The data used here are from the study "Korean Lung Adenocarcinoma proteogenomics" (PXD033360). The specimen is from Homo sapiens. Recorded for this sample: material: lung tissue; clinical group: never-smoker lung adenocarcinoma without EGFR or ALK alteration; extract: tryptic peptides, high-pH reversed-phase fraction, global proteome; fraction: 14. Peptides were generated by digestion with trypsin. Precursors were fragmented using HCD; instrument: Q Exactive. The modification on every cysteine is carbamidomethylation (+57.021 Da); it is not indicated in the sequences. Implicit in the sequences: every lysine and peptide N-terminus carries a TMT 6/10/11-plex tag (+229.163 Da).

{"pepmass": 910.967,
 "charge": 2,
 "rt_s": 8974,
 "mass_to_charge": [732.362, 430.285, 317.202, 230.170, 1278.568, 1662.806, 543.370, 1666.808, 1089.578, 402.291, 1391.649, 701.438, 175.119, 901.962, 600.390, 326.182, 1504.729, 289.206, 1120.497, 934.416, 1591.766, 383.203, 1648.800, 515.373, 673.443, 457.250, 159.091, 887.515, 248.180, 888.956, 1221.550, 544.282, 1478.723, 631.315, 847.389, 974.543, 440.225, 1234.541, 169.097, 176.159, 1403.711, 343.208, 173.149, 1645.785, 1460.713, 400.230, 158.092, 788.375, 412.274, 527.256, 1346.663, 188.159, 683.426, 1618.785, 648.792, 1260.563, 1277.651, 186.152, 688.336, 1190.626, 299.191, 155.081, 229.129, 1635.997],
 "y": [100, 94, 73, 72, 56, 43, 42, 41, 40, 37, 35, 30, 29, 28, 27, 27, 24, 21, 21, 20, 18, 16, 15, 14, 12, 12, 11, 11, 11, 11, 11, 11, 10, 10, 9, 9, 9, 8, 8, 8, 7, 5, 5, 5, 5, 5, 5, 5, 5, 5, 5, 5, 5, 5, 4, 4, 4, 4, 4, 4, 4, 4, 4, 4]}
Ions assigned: 155.08 GP internal, 158.09 y1-NH3, 159.09 imm W, 169.10 PA internal, 175.12 y1, 229.13 y2-NH3, 230.17 whole tag, 289.21 a1, 317.20 b1, 326.18 y3-NH3, 343.21 y3, 383.20 y4-NH3, 400.23 y4, 402.29 a2, 412.27 b2-H2O, 430.29 b2, 440.23 y5-NH3, 457.25 y5, 515.37 a3, 527.26 y6-NH3, 543.37 b3, 544.28 y6, 600.39 b4, 631.32 y7, 673.44 a5, 683.43 b5-H2O, 701.44 b5, 732.36 y8, 847.39 y9, 887.52 b6, 901.96 p-H2O++, 934.42 y10, 974.54 b7, 1089.58 b8, 1120.50 y11, 1190.63 b9, 1221.55 y12, 1260.56 y13-H2O, 1277.65 b10, 1278.57 y13, 1346.66 b11-H2O, 1391.65 y14, 1460.71 b13-H2O, 1478.72 b13, 1504.73 y15
Hits:
#1 SLLGTWSDTSSGGPAR 99%
Formula: C75[13C]4H126N21[15N]O27; Theoretical neutral mass: 1819.9267 Da; Cleavages seen: 14 of 15; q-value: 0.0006; Source protein: Protein transport protein Sec61 subunit alpha isoform 1 (SEC61A1, P61619); Specificity: one end was not made by the enzyme; Order not fixed by the main ion series: P14-A15